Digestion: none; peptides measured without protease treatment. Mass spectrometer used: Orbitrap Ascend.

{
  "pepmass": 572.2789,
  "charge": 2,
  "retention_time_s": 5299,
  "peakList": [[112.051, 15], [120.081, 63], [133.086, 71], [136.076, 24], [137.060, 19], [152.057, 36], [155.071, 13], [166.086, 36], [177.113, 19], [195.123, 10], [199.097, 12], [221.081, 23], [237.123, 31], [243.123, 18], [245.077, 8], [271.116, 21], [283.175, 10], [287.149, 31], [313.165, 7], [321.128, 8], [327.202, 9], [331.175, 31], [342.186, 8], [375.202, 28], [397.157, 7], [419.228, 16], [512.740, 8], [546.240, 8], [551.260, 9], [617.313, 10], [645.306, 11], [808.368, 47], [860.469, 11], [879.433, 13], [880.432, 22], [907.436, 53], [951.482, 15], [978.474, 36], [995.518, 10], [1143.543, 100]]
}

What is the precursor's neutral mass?
Applying (m/z − 1.00728) × 2 yields 1142.543 Da.

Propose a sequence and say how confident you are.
{"EERMVYVAF": "99%"}

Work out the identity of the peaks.
- immonium F, 120.081
- immonium Y, 136.076
- y1+, 166.086
- y2+, 237.123
- b4+, 546.240
- a5+, 617.313
- b5+, 645.306
- b6+, 808.368
- b7+, 907.436
- b8+, 978.474